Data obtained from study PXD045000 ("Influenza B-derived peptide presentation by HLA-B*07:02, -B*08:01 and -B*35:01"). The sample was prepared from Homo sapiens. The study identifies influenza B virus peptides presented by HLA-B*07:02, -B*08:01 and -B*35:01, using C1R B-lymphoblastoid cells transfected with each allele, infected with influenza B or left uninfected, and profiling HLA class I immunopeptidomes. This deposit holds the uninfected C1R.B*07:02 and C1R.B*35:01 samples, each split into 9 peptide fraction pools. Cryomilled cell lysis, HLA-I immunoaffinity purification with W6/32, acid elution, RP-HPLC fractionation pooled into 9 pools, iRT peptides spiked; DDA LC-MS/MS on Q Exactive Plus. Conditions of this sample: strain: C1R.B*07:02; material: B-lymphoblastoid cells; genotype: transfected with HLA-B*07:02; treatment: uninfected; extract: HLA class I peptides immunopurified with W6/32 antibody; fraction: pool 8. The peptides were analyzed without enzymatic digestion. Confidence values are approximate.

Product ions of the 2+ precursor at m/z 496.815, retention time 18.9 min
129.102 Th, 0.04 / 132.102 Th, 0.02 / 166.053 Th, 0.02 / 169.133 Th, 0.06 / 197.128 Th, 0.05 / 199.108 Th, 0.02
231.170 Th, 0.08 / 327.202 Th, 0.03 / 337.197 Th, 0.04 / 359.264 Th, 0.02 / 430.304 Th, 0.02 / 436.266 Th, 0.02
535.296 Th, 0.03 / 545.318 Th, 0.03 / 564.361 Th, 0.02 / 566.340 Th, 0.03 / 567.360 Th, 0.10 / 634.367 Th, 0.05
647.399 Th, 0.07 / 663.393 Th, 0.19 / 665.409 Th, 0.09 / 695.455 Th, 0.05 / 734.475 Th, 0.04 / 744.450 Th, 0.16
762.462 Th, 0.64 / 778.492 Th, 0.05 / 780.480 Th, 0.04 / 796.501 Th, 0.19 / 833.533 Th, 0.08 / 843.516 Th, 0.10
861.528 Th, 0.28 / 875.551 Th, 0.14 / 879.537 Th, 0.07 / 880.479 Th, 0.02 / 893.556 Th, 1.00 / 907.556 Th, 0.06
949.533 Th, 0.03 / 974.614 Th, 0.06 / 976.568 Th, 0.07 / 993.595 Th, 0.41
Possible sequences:
- VPTKHAKVL | 99%
Mods: none
Chemical formula: C46H81N13O11
Monoisotopic mass: 991.6179 Da
Share of listed intensity explained: 77%
From protein: Nephrocystin-4 (NPHP4, O75161)
Residues: 1099-1107
Protein's organism: Homo sapiens
Residues whose order the peaks leave open: none
Peak annotations: 893.56 = y8, 762.46 = b7, 861.53 = b8, 796.50 = y7, 663.39 = int PTKHAK, 744.45 = b7-H2O, 875.55 = y8-H2O, 843.52 = b8-H2O, 567.36 = y5, 833.53 = a8, 231.17 = y2, 169.13 = a2, 634.37 = b6, 695.46 = y6, 197.13 = b2, 778.49 = y7-H2O, 337.20 = int KHA, 535.30 = int PTKHA, 327.20 = int PTK, 545.32 = b5-H2O, 436.27 = int HAKV, 132.10 = y1, 359.26 = y3, 199.11 = int PT, 430.30 = y4